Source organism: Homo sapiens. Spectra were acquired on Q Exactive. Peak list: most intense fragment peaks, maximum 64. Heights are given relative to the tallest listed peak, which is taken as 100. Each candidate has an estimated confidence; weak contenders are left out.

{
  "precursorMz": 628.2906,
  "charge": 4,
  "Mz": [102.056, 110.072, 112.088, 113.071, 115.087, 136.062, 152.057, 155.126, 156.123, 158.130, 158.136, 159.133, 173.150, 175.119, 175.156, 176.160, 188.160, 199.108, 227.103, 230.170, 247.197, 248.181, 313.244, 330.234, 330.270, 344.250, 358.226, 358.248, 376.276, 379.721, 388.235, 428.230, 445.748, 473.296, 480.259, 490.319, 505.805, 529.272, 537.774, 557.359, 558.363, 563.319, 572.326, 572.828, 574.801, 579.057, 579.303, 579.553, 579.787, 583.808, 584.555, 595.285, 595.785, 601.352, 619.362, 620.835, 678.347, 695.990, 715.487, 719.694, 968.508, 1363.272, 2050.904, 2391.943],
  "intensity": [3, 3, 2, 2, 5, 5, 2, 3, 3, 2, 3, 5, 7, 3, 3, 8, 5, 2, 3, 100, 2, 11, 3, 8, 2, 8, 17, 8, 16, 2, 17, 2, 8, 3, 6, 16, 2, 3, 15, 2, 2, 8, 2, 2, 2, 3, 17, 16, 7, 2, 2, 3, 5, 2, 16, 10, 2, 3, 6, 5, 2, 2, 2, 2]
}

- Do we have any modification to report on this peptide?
  Yes: a TMT 6/10/11-plex tag on the N-terminus, a TMT 6/10/11-plex tag on K2, phosphorylation on S5, phosphorylation on S9 and a TMT 6/10/11-plex tag on K14.

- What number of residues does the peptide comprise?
  A total of 14 residues.

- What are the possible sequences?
  (tmt)-QK(tmt)PES(ph)DDDS(ph)DRENK(tmt)
Conf.: 99%

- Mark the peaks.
  376.276 y_1 | 490.319 y_2 | 619.362 y_3 | 388.235 y_4(2+) | 445.748 y_5(2+) | 358.226 b_1 | 715.487 b_2 | 358.248 b_2(2+) | 473.296 y_2-NH3 | 601.352 y_3-H2O | 379.721 y_4-NH3(2+) | 480.259 y_6-H3PO4(2+) | 537.774 y_7-H3PO4(2+) | 595.285 y_8-H3PO4(2+) | 505.805 b_5-H3PO4(2+) | 563.319 b_6-H3PO4(2+) | 620.835 b_7-H3PO4(2+) | 678.347 b_8-H3PO4(2+) | 330.234 a_1 | 102.056 immonium E | 112.088 immonium R-NH3 | 230.170 cleaved tag

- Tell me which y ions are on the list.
  y1, y2, y3, y4 and y5.